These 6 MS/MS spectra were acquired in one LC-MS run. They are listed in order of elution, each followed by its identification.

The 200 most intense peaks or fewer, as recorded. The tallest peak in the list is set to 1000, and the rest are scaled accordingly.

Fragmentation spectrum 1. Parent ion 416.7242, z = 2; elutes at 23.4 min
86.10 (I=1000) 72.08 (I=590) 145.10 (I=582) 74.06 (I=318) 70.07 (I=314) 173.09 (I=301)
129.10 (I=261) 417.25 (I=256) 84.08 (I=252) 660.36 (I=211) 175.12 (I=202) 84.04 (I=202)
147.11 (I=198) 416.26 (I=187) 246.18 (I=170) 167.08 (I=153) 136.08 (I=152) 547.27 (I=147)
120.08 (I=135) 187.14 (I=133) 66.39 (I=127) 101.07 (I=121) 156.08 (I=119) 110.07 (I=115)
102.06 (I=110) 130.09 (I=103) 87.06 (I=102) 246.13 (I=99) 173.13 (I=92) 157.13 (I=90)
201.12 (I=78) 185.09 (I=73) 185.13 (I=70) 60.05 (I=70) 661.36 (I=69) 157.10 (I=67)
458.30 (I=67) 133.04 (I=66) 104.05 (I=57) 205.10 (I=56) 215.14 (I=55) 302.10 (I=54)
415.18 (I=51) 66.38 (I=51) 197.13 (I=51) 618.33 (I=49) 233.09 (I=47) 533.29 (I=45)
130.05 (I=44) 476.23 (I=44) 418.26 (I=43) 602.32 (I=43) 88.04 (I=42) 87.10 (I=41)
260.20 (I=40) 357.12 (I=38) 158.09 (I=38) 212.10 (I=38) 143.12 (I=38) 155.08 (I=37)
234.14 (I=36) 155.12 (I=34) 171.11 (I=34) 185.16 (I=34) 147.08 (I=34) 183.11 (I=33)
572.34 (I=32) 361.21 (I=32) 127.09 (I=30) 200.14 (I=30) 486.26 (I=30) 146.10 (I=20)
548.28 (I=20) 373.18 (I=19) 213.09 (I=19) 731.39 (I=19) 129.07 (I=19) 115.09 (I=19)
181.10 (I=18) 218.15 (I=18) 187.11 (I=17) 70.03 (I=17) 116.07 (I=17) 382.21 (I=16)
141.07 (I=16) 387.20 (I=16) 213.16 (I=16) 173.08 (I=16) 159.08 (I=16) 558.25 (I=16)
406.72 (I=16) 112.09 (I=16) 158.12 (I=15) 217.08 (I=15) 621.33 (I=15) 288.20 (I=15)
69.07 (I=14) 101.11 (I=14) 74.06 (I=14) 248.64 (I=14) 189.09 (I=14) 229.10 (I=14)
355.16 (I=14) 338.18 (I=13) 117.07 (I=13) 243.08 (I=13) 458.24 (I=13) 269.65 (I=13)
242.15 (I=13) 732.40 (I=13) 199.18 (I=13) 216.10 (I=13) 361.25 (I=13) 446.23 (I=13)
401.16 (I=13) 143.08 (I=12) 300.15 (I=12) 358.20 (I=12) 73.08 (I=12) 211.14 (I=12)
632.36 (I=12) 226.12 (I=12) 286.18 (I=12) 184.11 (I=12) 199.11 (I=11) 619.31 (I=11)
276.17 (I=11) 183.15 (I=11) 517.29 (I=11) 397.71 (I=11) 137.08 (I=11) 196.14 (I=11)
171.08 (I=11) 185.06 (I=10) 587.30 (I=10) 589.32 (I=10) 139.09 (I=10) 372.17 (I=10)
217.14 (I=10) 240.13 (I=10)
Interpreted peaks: 72.08 -> imm. V, 145.10 -> a2, 74.06 -> a1, 173.09 -> b2, 129.10 -> y1-H2O, 84.08 -> imm. K-NH3, 660.36 -> y6, 84.04 -> imm. E-H2O, 147.11 -> y1, 246.18 -> y2, 102.06 -> imm. E, 130.09 -> y1-NH3, 661.36 -> y6 13C, 415.18 -> EADV internal, 88.04 -> imm. D, 155.08 -> b2-H2O, 146.10 -> a2 13C, 731.39 -> y7, 101.11 -> imm. K, 355.16 -> b4-H2O, 732.40 -> y7 13C, 73.08 -> imm. V 13C
Proposed peptide: TAEADVVK - highly likely, 95%
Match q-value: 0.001
Protein match: Chromosome segregation protein SMC (GL50803_00102110, A8B522)
Protein positions: 333-340
Species: Giardia intestinalis

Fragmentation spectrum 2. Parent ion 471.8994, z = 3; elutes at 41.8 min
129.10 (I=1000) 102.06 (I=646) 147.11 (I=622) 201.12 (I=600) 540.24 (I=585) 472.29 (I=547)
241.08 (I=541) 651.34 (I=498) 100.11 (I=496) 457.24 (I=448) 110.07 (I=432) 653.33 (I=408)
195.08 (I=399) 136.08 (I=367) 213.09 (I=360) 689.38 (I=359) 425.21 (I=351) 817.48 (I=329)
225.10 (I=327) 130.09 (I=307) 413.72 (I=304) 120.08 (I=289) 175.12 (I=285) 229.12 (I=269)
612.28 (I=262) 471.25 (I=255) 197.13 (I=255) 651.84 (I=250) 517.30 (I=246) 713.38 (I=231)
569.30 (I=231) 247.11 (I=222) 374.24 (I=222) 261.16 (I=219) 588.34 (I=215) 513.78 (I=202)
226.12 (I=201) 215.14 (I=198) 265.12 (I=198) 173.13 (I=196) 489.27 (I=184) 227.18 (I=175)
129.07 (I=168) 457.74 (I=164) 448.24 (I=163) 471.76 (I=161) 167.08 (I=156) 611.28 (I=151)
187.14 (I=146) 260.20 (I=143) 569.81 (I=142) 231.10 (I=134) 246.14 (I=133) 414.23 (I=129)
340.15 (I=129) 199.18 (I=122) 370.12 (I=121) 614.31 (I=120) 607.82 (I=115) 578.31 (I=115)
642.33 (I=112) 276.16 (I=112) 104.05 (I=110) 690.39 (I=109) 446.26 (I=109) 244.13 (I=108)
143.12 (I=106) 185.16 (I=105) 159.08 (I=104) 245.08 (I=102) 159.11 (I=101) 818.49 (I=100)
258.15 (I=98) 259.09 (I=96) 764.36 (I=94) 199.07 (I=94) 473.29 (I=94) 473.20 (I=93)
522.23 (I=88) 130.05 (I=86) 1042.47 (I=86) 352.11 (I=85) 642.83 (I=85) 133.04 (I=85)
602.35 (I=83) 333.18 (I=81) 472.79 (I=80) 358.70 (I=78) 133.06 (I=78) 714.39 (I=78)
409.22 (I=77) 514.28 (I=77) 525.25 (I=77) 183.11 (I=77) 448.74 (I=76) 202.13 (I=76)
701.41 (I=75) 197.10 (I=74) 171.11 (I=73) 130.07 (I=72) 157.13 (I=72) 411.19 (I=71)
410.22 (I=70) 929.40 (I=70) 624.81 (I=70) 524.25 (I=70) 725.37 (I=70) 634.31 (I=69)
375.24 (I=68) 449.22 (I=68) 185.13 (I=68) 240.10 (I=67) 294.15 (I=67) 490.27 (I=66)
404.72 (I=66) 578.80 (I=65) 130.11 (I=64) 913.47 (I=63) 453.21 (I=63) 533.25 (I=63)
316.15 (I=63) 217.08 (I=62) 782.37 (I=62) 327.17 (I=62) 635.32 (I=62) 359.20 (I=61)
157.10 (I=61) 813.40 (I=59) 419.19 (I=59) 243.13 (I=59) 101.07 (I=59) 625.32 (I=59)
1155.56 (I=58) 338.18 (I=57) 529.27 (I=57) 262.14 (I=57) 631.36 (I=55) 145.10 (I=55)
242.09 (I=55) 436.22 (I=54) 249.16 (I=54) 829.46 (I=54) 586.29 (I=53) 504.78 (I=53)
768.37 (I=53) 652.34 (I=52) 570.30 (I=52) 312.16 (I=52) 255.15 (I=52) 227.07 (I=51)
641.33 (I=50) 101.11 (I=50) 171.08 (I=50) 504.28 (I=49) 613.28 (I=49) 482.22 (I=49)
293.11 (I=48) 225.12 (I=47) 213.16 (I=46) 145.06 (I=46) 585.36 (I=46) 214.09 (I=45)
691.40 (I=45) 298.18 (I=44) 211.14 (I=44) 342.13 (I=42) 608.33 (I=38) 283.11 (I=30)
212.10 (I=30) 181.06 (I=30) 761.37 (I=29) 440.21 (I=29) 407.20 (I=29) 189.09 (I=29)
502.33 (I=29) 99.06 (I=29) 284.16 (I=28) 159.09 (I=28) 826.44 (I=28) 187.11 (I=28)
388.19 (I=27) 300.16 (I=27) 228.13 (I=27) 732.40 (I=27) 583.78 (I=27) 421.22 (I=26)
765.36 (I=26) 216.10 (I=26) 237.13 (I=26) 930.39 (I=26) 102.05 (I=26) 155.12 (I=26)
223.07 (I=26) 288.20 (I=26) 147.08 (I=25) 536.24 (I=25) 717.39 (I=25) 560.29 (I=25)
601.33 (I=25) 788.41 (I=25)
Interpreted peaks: 129.10 -> y1-H2O, 102.06 -> a1, 147.11 -> y1, 241.08 -> b2-H2O, 457.24 -> y8(2+), 110.07 -> imm. H, 689.38 -> y6, 425.21 -> LSHS internal, 130.09 -> y1-NH3, 413.72 -> y7(2+), 569.30 -> y10-H2O(2+), 374.24 -> y3, 261.16 -> y2, 513.78 -> y9(2+), 489.27 -> y4, 457.74 -> y8(2+) 13C, 448.24 -> y8-H2O(2+), 569.81 -> y10-H2O(2+) 13C, 231.10 -> a2, 414.23 -> y7(2+) 13C, 370.12 -> b3-H2O, 578.31 -> y10(2+), 690.39 -> y6 13C, 244.13 -> y2-NH3, 259.09 -> b2, 602.35 -> y5, 514.28 -> y9(2+) 13C, 448.74 -> y8-H2O(2+) 13C, 634.31 -> y11-NH3(2+), 490.27 -> y4 13C, 404.72 -> y7-H2O(2+), 913.47 -> y8, 453.21 -> HSID internal, 316.15 -> SID internal, 338.18 -> LSH internal, 242.09 -> b2-H2O 13C, 504.78 -> y9-H2O(2+), 101.11 -> imm. K, 826.44 -> y7
Proposed peptide: EEELSHSIDLNK - almost certain, 99%
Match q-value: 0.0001
Protein match: Kinesin-like protein KIN-13 (kin-13, E2RTQ2)
Protein positions: 699-710
Species: Giardia intestinalis

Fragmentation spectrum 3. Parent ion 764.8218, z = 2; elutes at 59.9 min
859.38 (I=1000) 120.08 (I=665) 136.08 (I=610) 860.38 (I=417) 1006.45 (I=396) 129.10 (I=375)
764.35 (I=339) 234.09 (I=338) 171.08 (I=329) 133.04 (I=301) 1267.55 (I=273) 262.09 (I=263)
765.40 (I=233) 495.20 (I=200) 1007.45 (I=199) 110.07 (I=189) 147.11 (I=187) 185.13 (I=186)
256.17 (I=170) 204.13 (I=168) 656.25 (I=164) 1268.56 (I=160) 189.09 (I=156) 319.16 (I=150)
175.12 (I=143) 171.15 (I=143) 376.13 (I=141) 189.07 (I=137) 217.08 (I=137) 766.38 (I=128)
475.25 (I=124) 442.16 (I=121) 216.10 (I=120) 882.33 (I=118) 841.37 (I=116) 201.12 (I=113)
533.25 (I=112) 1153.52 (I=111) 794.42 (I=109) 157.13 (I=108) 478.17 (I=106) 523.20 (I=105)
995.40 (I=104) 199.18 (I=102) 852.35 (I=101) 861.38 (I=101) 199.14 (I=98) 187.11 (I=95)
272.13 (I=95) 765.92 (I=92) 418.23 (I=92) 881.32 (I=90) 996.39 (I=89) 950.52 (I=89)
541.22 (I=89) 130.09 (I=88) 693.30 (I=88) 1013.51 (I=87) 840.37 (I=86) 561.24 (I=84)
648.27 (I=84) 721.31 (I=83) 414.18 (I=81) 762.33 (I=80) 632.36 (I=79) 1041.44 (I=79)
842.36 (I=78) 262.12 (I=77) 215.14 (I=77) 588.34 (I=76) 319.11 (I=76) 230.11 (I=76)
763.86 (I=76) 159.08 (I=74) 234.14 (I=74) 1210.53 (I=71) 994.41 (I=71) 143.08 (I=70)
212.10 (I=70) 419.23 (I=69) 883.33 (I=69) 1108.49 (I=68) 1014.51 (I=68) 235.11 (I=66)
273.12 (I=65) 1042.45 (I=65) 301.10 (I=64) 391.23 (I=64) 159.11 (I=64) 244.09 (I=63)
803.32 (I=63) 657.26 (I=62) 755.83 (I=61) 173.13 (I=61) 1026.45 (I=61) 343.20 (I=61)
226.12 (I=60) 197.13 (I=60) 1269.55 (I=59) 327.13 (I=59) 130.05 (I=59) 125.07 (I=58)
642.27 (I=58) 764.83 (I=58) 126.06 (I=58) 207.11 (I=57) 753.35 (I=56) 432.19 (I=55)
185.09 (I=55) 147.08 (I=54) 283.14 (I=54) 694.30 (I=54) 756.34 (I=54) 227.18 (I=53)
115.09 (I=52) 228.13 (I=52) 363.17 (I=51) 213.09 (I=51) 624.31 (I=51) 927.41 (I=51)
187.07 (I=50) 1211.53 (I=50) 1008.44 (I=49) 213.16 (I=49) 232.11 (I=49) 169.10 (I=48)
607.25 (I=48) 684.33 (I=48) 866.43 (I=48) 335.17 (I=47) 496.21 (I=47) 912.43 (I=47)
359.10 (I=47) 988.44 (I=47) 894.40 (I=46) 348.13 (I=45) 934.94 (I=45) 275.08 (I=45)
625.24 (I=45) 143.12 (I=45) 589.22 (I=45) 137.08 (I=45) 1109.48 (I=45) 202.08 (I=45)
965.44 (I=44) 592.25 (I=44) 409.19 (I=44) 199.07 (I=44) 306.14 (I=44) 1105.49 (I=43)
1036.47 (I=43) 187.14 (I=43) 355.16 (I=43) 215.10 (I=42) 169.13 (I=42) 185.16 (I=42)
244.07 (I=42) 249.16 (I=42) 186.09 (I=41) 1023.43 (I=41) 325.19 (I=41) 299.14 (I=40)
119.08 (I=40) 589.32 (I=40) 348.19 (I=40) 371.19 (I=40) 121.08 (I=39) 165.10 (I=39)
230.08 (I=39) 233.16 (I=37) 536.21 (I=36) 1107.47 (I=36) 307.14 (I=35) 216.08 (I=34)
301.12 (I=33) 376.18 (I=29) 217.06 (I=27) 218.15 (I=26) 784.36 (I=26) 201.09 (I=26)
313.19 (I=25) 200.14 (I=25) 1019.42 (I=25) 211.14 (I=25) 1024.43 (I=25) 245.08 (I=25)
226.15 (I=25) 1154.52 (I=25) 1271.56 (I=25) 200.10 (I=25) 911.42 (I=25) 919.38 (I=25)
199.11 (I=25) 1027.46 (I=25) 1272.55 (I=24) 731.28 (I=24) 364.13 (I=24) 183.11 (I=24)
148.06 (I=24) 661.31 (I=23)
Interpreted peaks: 859.38 -> y8, 120.08 -> imm. F, 860.38 -> y8 13C, 1006.45 -> y9, 129.10 -> y1-H2O, 234.09 -> a2, 133.04 -> a1, 1267.55 -> y12, 262.09 -> b2, 495.20 -> a5, 1007.45 -> y9 13C, 147.11 -> y1, 204.13 -> y2, 656.25 -> PNDDVD internal, 1268.56 -> y12 13C, 319.16 -> y3, 376.13 -> b4, 442.16 -> PNDD internal, 216.10 -> TGG internal, 841.37 -> y8-H2O, 533.25 -> y5, 1153.52 -> y10, 523.20 -> b5, 861.38 -> y8 13C2, 187.11 -> y2-NH3, 272.13 -> VDG internal, 418.23 -> y4, 996.39 -> b9, 541.22 -> PNDDV internal, 130.09 -> y1-NH3, 762.33 -> y7, 842.36 -> y8-NH3, 262.12 -> GGF internal, 319.11 -> b3, 159.08 -> TG internal, 1210.53 -> y11, 212.10 -> PN internal, 301.10 -> b3-H2O, 657.26 -> PNDDVD internal 13C, 1269.55 -> y12 13C2, 327.13 -> PND internal, 363.17 -> TGGF internal, 1211.53 -> y11 13C, 496.21 -> a5 13C, 988.44 -> y9-H2O, 348.13 -> a4, 202.08 -> ND-CO internal, 409.19 -> GGFF internal, 215.10 -> DV internal, 244.07 -> b2-H2O, 121.08 -> imm. F 13C, 230.08 -> ND internal, 1154.52 -> y10 13C
Proposed peptide: C(cam)TGGFFPNDDVDGK - almost certain, 99%
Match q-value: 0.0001
Protein match: VSP (GL50803_0050379, A0A644EY08)
Protein positions: 313-326
Species: Giardia intestinalis
Probably co-isolated: LAAYLINC(cam)AC(cam)NDK, 2+, precursor 763.36. Ions: 185.13 -> b2, 256.17 -> b3, 419.23 -> b4, 607.25 -> y5, 994.41 -> y8

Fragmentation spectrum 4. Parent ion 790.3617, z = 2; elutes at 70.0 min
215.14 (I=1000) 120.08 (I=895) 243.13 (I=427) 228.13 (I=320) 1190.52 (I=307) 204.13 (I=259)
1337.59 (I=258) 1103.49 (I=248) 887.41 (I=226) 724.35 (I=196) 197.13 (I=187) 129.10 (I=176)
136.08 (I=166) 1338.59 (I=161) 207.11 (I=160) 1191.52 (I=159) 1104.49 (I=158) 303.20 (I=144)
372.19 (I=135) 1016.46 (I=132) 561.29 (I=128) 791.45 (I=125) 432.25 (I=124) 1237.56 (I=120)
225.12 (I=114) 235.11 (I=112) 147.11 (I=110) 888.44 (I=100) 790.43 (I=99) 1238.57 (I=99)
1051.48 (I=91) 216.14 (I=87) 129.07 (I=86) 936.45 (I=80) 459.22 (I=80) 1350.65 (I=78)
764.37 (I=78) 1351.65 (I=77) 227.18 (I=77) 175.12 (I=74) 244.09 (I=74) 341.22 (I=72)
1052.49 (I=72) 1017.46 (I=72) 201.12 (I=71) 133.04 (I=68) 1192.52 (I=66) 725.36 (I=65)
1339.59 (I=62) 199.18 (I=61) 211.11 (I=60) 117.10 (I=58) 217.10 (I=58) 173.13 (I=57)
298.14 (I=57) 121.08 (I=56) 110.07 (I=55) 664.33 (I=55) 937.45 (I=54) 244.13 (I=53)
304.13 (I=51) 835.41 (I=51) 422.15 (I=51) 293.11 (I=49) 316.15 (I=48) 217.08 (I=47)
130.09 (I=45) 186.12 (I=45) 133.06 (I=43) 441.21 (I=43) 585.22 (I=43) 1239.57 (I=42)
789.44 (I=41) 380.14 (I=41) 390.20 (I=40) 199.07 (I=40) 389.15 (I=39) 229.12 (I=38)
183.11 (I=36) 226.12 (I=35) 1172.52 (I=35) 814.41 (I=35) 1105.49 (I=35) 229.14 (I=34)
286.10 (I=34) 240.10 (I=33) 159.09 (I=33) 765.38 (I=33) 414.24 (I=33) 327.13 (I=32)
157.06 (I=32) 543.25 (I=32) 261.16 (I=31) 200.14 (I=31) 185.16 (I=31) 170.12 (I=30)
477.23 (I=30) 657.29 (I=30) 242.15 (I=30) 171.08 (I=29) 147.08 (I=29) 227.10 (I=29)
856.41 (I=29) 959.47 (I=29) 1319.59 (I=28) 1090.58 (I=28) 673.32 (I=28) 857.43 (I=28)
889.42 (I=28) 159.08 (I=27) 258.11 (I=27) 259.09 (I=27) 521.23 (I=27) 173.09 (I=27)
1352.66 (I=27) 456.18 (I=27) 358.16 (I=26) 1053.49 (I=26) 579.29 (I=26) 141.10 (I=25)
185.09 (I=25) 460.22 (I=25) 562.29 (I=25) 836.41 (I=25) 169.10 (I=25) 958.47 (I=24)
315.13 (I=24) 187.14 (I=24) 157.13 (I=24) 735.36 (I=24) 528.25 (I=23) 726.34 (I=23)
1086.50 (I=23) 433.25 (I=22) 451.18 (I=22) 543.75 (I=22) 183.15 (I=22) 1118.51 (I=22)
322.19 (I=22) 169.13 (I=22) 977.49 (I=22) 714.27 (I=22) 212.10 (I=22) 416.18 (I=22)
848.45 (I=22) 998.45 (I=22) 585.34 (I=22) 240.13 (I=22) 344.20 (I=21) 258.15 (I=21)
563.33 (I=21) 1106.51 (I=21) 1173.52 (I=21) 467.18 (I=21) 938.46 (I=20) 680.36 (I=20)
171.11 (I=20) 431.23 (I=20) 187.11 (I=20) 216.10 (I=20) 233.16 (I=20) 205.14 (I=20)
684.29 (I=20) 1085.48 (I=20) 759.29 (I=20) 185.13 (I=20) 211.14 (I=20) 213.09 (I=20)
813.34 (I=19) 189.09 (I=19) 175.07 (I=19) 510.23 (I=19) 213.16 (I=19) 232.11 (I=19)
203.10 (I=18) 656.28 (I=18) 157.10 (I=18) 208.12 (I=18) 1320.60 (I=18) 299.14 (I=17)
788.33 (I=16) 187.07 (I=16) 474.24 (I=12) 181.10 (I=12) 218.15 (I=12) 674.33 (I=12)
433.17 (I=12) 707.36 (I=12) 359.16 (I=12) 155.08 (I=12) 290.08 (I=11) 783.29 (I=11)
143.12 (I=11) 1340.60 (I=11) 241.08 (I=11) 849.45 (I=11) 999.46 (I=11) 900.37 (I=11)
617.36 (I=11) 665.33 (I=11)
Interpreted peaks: 215.14 -> a2, 120.08 -> imm. F, 243.13 -> b2, 1190.52 -> y10, 204.13 -> y2, 1337.59 -> y11, 1103.49 -> y9, 887.41 -> y7, 724.35 -> y6, 129.10 -> y1-H2O, 136.08 -> imm. Y, 1338.59 -> y11 13C, 207.11 -> FS-CO internal, 1191.52 -> y10 13C, 1104.49 -> y9 13C, 303.20 -> y3, 372.19 -> b3-H2O, 1016.46 -> y8, 561.29 -> y5, 432.25 -> y4, 225.12 -> b2-H2O, 235.11 -> FS internal, 147.11 -> y1, 216.14 -> a2 13C, 459.22 -> b4-H2O, 1017.46 -> y8 13C, 201.12 -> EV-CO internal, 1192.52 -> y10 13C2, 725.36 -> y6 13C, 1339.59 -> y11 13C2, 211.11 -> EV-H2O internal, 121.08 -> imm. F 13C, 422.15 -> YEE internal, 293.11 -> EY internal, 130.09 -> y1-NH3, 186.12 -> y2-H2O, 585.22 -> EYYE internal, 380.14 -> SEY internal, 390.20 -> b3, 229.12 -> EV internal, 1172.52 -> y10-H2O, 1105.49 -> y9 13C2, 414.24 -> y4-H2O, 327.13 -> YY internal, 157.06 -> SS-H2O internal, 261.16 -> IF internal, 477.23 -> b4, 147.08 -> SS-CO internal, 259.09 -> EE internal, 521.23 -> YEEV internal, 456.18 -> EYY internal, 358.16 -> EEV internal, 460.22 -> b4-H2O 13C, 562.29 -> y5 13C, 433.25 -> y4 13C, 451.18 -> FSSE internal, 998.45 -> y8-H2O, 1173.52 -> y10-H2O 13C, 467.18 -> SSEY internal, 187.11 -> y2-NH3, 233.16 -> IF-CO internal, 205.14 -> y2 13C, 1085.48 -> y9-H2O, 175.07 -> SS internal, 157.10 -> VG internal, 208.12 -> FS-CO internal 13C, 299.14 -> YY-CO internal, 1340.60 -> y11 13C3, 241.08 -> EE-H2O internal, 999.46 -> y8-H2O 13C
Proposed peptide: EIFSSEYYEEVGK - almost certain, 99%
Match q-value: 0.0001
Protein match: Thioredoxin family protein (GL50803_009045, A8BXY7)
Protein positions: 269-281
Species: Giardia intestinalis
Probably co-isolated: VQIWDTAGQEQFR, 2+, precursor 789.39. Ions: 175.12 -> y1, 228.13 -> b2, 322.19 -> y2, 341.22 -> b3, 579.29 -> y4, 764.37 -> y6, 814.41 -> b7, 835.41 -> y7, 936.45 -> y8, 1051.48 -> y9, 1237.56 -> y10, 1350.65 -> y11

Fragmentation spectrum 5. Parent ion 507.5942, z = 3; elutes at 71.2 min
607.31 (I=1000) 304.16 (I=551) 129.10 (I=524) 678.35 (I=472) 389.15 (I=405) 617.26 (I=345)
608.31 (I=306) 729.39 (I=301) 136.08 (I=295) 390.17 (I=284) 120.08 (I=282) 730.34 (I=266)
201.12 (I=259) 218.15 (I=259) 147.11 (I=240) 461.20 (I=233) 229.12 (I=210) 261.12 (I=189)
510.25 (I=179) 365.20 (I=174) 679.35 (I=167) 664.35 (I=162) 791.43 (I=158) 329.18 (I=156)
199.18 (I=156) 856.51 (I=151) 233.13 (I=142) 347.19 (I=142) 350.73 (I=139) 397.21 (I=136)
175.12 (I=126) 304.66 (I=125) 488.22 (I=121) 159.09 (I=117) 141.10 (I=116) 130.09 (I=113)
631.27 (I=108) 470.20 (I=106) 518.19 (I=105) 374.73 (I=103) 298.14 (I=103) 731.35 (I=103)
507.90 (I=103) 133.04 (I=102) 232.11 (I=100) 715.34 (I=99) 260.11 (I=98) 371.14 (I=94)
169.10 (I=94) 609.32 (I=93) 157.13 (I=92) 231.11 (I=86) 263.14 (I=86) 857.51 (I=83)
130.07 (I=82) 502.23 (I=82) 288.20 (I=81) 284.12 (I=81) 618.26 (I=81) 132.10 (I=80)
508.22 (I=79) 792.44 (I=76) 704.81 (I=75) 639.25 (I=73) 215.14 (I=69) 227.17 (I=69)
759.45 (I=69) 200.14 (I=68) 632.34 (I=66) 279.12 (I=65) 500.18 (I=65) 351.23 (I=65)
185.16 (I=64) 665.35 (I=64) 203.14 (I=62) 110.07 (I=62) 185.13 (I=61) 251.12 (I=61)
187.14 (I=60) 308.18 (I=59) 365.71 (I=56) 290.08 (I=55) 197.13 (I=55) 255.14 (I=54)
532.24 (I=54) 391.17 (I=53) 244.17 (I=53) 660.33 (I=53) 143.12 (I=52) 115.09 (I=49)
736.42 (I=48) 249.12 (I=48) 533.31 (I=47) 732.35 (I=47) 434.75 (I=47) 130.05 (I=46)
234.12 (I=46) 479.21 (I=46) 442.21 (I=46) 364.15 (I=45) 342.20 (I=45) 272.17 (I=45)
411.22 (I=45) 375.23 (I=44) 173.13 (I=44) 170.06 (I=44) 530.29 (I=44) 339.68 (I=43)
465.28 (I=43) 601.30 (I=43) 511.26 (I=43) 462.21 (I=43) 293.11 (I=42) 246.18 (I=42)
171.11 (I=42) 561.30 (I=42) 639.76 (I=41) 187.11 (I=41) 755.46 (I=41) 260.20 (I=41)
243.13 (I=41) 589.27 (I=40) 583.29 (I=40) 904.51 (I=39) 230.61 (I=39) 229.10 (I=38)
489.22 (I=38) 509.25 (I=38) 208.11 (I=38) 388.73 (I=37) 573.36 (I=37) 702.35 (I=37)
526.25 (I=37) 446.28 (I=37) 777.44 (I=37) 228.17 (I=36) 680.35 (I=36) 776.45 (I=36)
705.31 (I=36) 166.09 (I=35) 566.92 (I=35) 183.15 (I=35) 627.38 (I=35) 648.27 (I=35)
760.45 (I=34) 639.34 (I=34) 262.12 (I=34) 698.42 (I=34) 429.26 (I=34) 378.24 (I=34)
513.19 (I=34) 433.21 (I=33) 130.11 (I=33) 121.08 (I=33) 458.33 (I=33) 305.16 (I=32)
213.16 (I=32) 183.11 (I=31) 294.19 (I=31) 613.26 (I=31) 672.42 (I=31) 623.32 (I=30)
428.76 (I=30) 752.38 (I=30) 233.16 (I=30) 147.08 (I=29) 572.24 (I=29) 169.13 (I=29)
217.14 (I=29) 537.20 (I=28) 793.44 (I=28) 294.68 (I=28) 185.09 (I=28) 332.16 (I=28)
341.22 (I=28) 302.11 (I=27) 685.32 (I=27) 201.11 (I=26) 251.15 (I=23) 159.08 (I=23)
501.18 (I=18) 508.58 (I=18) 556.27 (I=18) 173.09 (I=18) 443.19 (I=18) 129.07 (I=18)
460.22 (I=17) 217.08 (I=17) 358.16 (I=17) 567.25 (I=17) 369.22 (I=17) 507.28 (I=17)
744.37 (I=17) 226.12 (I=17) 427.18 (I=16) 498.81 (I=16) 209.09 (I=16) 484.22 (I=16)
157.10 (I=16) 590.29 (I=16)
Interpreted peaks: 607.31 -> y5, 304.16 -> y5(2+), 129.10 -> y1-H2O, 678.35 -> y6, 389.15 -> b3, 617.26 -> b5, 608.31 -> y5 13C, 136.08 -> imm. Y, 390.17 -> PYE internal, 730.34 -> b6, 201.12 -> a2, 218.15 -> y2, 147.11 -> y1, 461.20 -> APYE internal, 229.12 -> b2, 261.12 -> PY internal, 510.25 -> y4, 679.35 -> y6 13C, 791.43 -> y7, 329.18 -> y3-H2O, 199.18 -> IL-CO internal, 233.13 -> PY-CO internal, 347.19 -> y3, 304.66 -> y5(2+) 13C, 488.22 -> b4, 141.10 -> AP-CO internal, 130.09 -> y1-NH3, 470.20 -> b4-H2O, 518.19 -> EC(cam)VE internal, 731.35 -> b6 13C, 133.04 -> imm. C(cam), 232.11 -> C(cam)V-CO internal, 260.11 -> C(cam)V internal, 371.14 -> b3-H2O, 169.10 -> AP internal, 609.32 -> y5 13C2, 157.13 -> LA-CO internal, 618.26 -> b5 13C, 792.44 -> y7 13C, 215.14 -> EI-CO internal, 227.17 -> IL internal, 200.14 -> y2-H2O, 185.13 -> LA internal, 290.08 -> EC(cam) internal, 391.17 -> PYE internal 13C, 660.33 -> y6-H2O, 732.35 -> b6 13C2, 364.15 -> YEA internal, 339.68 -> y6(2+), 511.26 -> y4 13C, 462.21 -> APYE internal 13C, 243.13 -> EI internal, 904.51 -> y8, 489.22 -> b4 13C, 702.35 -> y12-H2O(2+), 680.35 -> y6 13C2, 262.12 -> PY internal 13C, 305.16 -> y5(2+) 13C2, 793.44 -> y7 13C2, 332.16 -> APY internal, 460.22 -> a4
Proposed peptide: VEC(cam)VEILAPYEAK - almost certain, 99%
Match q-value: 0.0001
Protein match: Kinase, NEK (GL50803_0015411, A8BH24)
Protein positions: 658-670
Species: Giardia intestinalis

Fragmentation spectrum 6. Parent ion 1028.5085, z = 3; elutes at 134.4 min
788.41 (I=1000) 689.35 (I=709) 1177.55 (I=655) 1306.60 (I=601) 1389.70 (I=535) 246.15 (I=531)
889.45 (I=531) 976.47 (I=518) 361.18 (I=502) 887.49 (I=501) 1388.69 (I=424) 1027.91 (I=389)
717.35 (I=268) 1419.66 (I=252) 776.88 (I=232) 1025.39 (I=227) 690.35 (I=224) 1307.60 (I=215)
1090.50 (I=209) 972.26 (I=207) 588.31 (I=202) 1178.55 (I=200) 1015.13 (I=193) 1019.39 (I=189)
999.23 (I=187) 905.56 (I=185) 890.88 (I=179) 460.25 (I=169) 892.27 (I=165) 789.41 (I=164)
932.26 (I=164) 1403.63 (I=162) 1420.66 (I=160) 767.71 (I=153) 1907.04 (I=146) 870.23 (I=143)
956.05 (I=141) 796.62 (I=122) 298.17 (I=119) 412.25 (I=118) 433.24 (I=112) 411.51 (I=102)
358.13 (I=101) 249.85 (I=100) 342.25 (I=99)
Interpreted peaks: 788.41 -> b7, 689.35 -> b6, 1177.55 -> y11, 1306.60 -> y12, 1389.70 -> b13 13C, 246.15 -> y2, 889.45 -> y8, 976.47 -> y9, 361.18 -> y3, 887.49 -> b8, 1388.69 -> b13, 717.35 -> y6, 1419.66 -> y13, 690.35 -> b6 13C, 1307.60 -> y12 13C, 1090.50 -> y10, 588.31 -> y5, 1178.55 -> y11 13C, 460.25 -> y4, 789.41 -> b7 13C, 1420.66 -> y13 13C, 298.17 -> b3
Proposed peptide: SPIYEVVVADSLDYLLESNSTAEQVDAR - almost certain, 99%
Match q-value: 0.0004
Protein match: tyrosine--tRNA ligase (GL50803_0017393, A0A644F0V8)
Protein positions: 28-55
Species: Giardia intestinalis

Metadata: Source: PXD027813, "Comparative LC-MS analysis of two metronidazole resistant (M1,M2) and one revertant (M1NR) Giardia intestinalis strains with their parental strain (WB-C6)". The sample comes from Giardia lamblia ATCC 50803. Trophozoites grown to 80% confluence in TYI-S-33, PBS-washed pellets lysed in octyl glucopyranoside/6 M urea, reduced, alkylated, on-filter trypsin digest; label-free 150 min C18 reversed-phase gradient on Q Exactive Plus Orbitrap. Experimental condition: material: trophozoite cells; medium: TYI-S-33; strain: WB-C6; genotype: parental, metronidazole sensitive. The proteins underwent trypsin digestion. These are HCD spectra acquired on Q Exactive Plus.